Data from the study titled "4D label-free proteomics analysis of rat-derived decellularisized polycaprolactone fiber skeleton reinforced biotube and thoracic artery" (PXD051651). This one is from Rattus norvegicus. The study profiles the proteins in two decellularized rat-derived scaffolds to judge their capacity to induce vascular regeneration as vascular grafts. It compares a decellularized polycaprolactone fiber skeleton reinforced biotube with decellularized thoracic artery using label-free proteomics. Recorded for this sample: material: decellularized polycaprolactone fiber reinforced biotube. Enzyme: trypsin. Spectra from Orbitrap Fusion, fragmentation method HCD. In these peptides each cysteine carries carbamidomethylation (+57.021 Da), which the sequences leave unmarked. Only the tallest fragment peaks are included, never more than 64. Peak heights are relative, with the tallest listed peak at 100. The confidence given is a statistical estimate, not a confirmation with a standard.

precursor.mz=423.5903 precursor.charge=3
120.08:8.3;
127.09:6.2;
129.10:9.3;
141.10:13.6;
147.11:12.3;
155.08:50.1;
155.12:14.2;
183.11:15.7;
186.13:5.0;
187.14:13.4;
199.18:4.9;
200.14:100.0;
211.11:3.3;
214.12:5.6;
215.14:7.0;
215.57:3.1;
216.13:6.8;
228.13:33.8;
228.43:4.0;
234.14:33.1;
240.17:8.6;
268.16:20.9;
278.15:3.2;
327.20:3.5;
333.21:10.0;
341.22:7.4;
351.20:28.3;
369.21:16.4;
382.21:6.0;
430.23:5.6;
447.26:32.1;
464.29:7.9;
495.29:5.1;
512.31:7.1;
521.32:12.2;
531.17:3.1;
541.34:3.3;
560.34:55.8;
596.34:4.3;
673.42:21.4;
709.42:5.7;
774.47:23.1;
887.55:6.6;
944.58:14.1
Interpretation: NIPGITLLNVSK (confidence 0.99)
Molecular formula: C57H101N15O17
Matched intensity: 82%
Bonds covered: 10 of 11
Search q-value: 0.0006
Measured neutral mass: 1267.749 Da
Residues whose order the peaks leave open: N1-I2
Peak labels: 147.11 is y1+ | 234.14 is y2+ | 333.21 is y3+ | 447.26 is y4+ | 560.34 is y5+ | 673.42 is y6+ | 774.47 is y7+ | 887.55 is y8+ | 944.58 is y9+ | 521.32 is y10++ | 228.13 is b2+ | 382.21 is b4+ | 495.29 is b5+ | 596.34 is b6+ | 709.42 is b7+ | 129.10 is y1-H2O+ | 216.13 is y2-H2O+ | 430.23 is y4-NH3+ | 512.31 is y10-H2O++ | 211.11 is b2-NH3+ | 200.14 is a2+ | 127.09 is internal PG-CO | 155.08 is internal PG | 186.13 is internal NV-CO | 187.14 is internal IT-CO | 214.12 is internal NV | 215.14 is internal IT | 268.16 is internal IPG | 341.22 is internal LLN | 369.21 is internal PGIT